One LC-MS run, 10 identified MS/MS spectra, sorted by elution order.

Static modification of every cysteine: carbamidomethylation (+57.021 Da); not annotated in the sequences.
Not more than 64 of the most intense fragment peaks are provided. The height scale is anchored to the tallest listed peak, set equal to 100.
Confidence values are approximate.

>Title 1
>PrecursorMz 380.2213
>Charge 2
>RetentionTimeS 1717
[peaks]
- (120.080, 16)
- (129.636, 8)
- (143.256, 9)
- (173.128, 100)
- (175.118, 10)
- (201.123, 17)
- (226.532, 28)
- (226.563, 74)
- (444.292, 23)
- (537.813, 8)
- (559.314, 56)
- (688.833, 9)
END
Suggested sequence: TVDVGIR (prob. 0.95)
Protein match: Uncharacterized protein (CBS1_01000, A0ABX5QQC9)
Observed mass: 758.428 Da
Residues the ladder does not order: T1-V2, V4-I6
Fragment annotation: 173.128 (a2), 175.118 (y1), 201.123 (b2), 444.292 (y4), 559.314 (y5)

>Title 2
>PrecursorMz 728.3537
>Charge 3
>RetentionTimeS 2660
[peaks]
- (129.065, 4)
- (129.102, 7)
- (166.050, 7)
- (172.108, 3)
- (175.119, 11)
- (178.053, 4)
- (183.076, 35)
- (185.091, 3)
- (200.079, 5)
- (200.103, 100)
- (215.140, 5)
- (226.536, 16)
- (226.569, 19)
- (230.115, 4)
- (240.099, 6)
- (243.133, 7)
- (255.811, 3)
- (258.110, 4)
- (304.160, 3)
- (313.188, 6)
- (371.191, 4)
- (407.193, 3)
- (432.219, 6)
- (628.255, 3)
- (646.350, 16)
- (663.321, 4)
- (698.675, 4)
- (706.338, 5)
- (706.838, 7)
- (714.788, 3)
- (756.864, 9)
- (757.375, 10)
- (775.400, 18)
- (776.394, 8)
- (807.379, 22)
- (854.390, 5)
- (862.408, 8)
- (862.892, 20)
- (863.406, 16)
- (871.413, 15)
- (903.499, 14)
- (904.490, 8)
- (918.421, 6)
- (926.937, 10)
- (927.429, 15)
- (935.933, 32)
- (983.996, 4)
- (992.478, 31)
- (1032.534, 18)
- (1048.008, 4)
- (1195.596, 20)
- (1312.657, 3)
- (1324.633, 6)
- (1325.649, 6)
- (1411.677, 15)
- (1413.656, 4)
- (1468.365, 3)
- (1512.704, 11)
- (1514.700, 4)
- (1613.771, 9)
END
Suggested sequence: AQIEQTTSEYEKETLQER (prob. 0.99)
Protein match: Chaperonin GroEL (groL, A0ABX5QTC8)
Observed mass: 2182.039 Da
Residues the ladder does not order: A1-Q2, T14-L15
Fragment annotation: 172.108 (a2), 175.119 (y1), 183.076 (b2-NH3), 200.103 (b2), 215.140 (int TL), 230.115 (int QT), 240.099 (int EQ-H2O), 243.133 (int IE), 258.110 (int EQ), 304.160 (y2), 313.188 (b3), 371.191 (int QIE), 432.219 (y3), 646.350 (y5), 706.338 (y11^2), 706.838 (y11^2 13C), 756.864 (y12^2), 757.375 (y6-H2O), 775.400 (y6), 807.379 (y13^2), 862.408 (y14-H2O^2), 862.892 (y14-NH3^2), 871.413 (y14^2), 903.499 (y7), 926.937 (y15-H2O^2), 927.429 (y15-NH3^2), 935.933 (y15^2), 992.478 (y16^2), 1032.534 (y8), 1048.008 (y17-NH3^2), 1195.596 (y9), 1324.633 (y10), 1411.677 (y11), 1512.704 (y12), 1613.771 (y13)

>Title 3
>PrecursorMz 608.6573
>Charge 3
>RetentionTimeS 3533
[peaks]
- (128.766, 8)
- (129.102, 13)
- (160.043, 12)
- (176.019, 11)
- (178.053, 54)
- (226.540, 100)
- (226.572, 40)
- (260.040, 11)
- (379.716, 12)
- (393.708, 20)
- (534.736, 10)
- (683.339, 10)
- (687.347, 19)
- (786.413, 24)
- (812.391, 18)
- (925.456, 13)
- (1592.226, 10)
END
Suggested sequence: KRGESEVIIEEFM[Oxidation]IK (prob. 0.90)
Observed mass: 1822.950 Da
Residues the ladder does not order: K1-E6, E11-K15
Fragment annotation: 129.102 (y1-H2O), 393.708 (b7^2), 683.339 (y5), 687.347 (b6), 786.413 (b7), 812.391 (y6), 925.456 (y7)

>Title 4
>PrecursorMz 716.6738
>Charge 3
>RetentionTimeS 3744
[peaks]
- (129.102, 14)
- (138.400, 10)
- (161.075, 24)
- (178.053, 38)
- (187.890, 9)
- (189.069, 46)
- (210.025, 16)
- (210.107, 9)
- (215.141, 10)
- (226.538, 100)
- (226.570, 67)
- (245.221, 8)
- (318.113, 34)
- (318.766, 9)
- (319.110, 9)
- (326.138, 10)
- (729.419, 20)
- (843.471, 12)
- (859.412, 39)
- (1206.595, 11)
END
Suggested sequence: GMEIPGGNWGGAYEPEKVEK (prob. 0.90)
Protein match: ABC transporter substrate-binding protein (CBS1_04840, A0ABX5QRL8)
Observed mass: 2147.000 Da
Residues the ladder does not order: G1-M2, P5-W9, G10-E14, P15-K20
Fragment annotation: 129.102 (y1-H2O), 161.075 (a2), 189.069 (b2), 318.113 (b3), 729.419 (y6), 859.412 (y16^2), 1206.595 (y11)

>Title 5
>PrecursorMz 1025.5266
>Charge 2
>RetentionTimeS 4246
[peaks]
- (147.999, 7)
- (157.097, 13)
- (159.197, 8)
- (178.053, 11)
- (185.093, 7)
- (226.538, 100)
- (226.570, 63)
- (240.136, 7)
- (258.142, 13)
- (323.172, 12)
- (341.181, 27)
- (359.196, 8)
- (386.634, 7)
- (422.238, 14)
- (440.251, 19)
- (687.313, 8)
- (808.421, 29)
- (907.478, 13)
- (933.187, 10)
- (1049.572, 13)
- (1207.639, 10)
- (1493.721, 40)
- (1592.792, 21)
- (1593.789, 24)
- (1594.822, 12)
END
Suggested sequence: GVTTVVGGGDSAAAVSQFGLEK (prob. 0.90)
Observed mass: 2049.039 Da
Residues the ladder does not order: G1-V2, G7-D10, S11-A12, S16-K22
Fragment annotation: 157.097 (b2), 240.136 (b3-H2O), 258.142 (b3), 341.181 (b4-H2O), 359.196 (b4), 440.251 (b5-H2O), 808.421 (y7), 907.478 (y8), 1049.572 (y10), 1207.639 (y12), 1493.721 (y16), 1592.792 (y17), 1593.789 (y17 13C)

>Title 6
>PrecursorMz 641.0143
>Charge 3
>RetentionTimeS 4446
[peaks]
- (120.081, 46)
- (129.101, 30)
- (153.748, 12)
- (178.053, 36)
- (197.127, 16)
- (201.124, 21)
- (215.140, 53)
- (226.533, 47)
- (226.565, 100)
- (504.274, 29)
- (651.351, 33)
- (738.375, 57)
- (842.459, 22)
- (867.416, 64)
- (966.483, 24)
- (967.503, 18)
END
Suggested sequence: EILTKQELVESFSLER (prob. 0.90)
Observed mass: 1920.021 Da
Residues the ladder does not order: E1-E7, S13-R16
Fragment annotation: 120.081 (F immonium), 201.124 (int SL), 215.140 (a2), 504.274 (y4), 651.351 (y5), 738.375 (y6), 842.459 (b7), 867.416 (y7), 966.483 (y8)

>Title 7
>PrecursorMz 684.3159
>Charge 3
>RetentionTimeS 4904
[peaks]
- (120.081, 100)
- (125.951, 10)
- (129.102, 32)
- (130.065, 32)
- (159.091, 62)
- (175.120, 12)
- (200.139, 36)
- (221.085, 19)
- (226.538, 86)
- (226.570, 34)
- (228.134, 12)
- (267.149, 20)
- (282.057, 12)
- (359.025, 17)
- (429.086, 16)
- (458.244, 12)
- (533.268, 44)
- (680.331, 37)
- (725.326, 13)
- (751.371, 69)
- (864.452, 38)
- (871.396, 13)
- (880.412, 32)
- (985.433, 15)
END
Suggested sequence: FFKDGEFNWEAFGEATR (prob. 0.90)
Observed mass: 2049.926 Da
Residues the ladder does not order: F1-F7, G13-T16
Fragment annotation: 120.081 (F immonium), 159.091 (W immonium), 175.120 (y1), 267.149 (a2), 458.244 (y4-H2O), 533.268 (y5), 680.331 (y6), 751.371 (y7), 871.396 (b7), 880.412 (y8), 985.433 (b8)

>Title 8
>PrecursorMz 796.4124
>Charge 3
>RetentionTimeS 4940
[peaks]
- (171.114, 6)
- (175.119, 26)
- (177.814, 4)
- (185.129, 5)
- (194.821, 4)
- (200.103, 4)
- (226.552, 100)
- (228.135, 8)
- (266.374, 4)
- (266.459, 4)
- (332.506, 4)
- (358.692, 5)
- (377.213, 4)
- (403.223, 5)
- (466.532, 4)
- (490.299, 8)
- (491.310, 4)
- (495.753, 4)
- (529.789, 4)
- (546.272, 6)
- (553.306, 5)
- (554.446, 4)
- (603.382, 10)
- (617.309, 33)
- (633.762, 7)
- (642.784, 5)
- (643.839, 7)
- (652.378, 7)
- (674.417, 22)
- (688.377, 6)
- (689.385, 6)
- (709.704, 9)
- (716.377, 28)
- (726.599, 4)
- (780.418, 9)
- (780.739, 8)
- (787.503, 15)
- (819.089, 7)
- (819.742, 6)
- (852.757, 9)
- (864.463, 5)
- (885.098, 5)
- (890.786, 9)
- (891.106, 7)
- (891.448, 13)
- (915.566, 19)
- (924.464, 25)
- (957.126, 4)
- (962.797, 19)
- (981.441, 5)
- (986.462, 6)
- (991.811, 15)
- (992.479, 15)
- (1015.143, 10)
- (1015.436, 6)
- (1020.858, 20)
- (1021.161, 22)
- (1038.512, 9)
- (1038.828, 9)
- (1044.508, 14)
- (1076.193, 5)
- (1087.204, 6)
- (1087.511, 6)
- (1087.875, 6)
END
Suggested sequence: EFQIHDADTGSTAVQIALLTTR (prob. 0.90)
Observed mass: 2386.215 Da
Residues the ladder does not order: E1-V14
Fragment annotation: 175.119 (y1), 377.213 (y3), 490.299 (y4), 603.382 (y5), 642.784 (b12-H2O^2), 674.417 (y6), 787.503 (y7), 915.566 (y8)

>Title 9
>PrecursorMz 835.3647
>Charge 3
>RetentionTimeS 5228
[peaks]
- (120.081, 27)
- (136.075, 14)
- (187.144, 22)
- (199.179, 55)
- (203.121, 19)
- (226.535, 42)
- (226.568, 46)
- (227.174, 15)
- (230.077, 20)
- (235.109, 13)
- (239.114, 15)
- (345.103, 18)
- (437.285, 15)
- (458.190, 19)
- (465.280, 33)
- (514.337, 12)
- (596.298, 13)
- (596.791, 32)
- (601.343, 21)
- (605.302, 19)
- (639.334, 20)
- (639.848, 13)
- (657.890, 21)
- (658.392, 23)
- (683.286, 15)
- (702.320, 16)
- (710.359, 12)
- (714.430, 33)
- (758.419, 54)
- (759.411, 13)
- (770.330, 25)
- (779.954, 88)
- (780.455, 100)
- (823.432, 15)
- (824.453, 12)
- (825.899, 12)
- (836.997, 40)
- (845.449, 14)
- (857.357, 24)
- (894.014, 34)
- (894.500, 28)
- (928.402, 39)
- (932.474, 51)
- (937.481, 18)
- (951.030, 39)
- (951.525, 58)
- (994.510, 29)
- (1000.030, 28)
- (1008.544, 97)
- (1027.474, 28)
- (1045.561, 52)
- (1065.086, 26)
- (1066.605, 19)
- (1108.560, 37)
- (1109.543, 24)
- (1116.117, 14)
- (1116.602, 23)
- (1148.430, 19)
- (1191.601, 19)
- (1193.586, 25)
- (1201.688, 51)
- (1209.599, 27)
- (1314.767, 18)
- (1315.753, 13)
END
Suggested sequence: YAFDYAMDNGVVMVASSGNDYSK (prob. 0.90)
Observed mass: 2503.072 Da
Residues the ladder does not order: Y1-A2, F3-G10, V11-M13, S17-K23
Fragment annotation: 120.081 (F immonium), 136.075 (Y immonium), 235.109 (b2), 770.330 (y7), 857.357 (y8), 928.402 (y9), 1027.474 (y10), 1148.430 (b10)

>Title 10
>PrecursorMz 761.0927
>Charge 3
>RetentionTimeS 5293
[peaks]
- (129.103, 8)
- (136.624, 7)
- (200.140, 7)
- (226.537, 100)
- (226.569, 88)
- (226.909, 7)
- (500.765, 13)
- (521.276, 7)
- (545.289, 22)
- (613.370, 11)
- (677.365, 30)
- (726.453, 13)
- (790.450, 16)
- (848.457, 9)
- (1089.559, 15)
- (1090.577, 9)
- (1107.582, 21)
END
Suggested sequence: NIEHLQISTAVVSVLGVM[Oxidation]NLK (prob. 0.90)
Observed mass: 2280.256 Da
Residues the ladder does not order: N1-I7, S8-A10, V11-V14, G16-V17, M18-K21
Fragment annotation: 129.103 (y1-H2O), 200.140 (a2), 521.276 (y4), 545.289 (b10-H2O^2), 613.370 (y6-CH4SO), 677.365 (y6), 726.453 (y7-CH4SO), 790.450 (y7), 848.457 (b7), 1089.559 (b10-H2O), 1107.582 (b10)

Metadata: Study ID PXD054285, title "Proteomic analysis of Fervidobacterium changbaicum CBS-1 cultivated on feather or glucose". The sample analysed here came from Fervidobacterium changbaicum. Comparative shotgun proteomics of the thermophilic bacterium Fervidobacterium changbaicum CBS-1 grown anaerobically on chicken feather or glucose as sole carbon source. Cellular proteome and exoproteome were analysed to find enzymes involved in feather keratin degradation. Sample conditions: strain: CBS-1; genome: CP026721. The digestion used trypsin. The instrument in this experiment was Orbitrap Exploris 480.